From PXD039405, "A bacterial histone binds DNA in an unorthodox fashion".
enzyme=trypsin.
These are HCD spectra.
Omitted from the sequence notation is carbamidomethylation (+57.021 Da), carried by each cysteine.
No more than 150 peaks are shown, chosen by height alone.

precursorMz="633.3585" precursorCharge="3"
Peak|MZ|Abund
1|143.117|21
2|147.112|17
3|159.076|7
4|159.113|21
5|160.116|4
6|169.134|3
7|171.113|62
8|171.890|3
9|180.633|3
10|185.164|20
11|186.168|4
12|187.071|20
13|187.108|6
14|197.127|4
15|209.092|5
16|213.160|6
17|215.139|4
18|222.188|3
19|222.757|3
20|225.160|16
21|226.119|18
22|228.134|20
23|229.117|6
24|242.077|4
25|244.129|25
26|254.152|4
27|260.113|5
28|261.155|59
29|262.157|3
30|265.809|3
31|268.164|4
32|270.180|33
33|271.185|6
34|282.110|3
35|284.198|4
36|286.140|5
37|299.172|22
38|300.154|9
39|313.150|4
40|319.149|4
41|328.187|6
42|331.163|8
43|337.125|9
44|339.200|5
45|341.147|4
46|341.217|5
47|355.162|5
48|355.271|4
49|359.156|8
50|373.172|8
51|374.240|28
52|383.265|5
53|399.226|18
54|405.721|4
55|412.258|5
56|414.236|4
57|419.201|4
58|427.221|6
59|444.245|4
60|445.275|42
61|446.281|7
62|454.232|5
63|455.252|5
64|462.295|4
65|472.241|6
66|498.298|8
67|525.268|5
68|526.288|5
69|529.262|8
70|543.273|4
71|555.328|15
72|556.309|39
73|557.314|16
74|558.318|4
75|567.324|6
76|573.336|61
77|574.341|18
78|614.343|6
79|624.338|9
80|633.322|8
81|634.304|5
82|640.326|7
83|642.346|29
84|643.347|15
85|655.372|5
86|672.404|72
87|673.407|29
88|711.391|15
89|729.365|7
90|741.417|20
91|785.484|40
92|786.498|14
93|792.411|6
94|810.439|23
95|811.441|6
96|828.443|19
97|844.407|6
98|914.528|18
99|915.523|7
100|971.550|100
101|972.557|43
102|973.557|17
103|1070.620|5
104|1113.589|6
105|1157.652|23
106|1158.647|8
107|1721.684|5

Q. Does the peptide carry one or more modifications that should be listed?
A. No reportable modification.

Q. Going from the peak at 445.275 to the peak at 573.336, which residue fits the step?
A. The residue matching the gap of 128.061 is glutamine (Q), residue mass 128.059.

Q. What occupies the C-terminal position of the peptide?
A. That is lysine (K).

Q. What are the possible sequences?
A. VAVLDSGVSVGELVQALNK
Confidence: 0.99
Also possible: -

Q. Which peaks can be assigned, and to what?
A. 971.550 = y9; 672.404 = y6; 171.113 = b2; 573.336 = y5; 261.155 = y2; 972.557 = y9 isotope; 445.275 = y4; 785.484 = y7; 556.309 = y5-NH3; 270.180 = b3; 673.407 = y6 isotope; 642.346 = b7; 374.240 = y3; 244.129 = y2-NH3; 1157.652 = y11; 810.439 = b9-H2O; 299.172 = internal-VQA; 143.117 = a2; 159.113 = internal-VS-CO; 187.071 = internal-GE; 228.134 = internal-VQ; 741.417 = b8; 185.164 = internal-VL-CO; 828.443 = b9; 399.226 = internal-AVLD; 574.341 = y5 isotope; 914.528 = y8; 973.557 = y9 2nd isotope; 147.112 = y1; 557.314 = y5-NH3 isotope; 643.347 = b7 isotope; 300.154 = internal-GEL; 624.338 = b7-H2O; 498.298 = b5; 1158.647 = y11 isotope; 331.163 = internal-SGVS; 373.172 = internal-LDSG; 359.156 = internal-DSGV; 915.523 = y8 isotope; 159.076 = internal-GE-CO; 446.281 = y4 isotope; 328.187 = internal-VLD; 213.160 = internal-VL; 229.117 = internal-LD; 811.441 = b9-H2O isotope; 187.108 = internal-VS; 271.185 = b3 isotope; 1070.620 = y10; 341.217 = internal-LVQ; 286.140 = internal-VGE; 383.265 = b4; 655.372 = y6-NH3; 412.258 = internal-LVQA; 558.318 = y5-NH3 2nd isotope; 355.271 = a4; 186.168 = internal-VL-CO isotope; 160.116 = internal-VS-CO isotope; 284.198 = internal-AVL; 262.157 = y2 isotope

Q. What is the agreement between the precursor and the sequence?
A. Against the calculated m/z of 633.3580, the error is +0.9 ppm.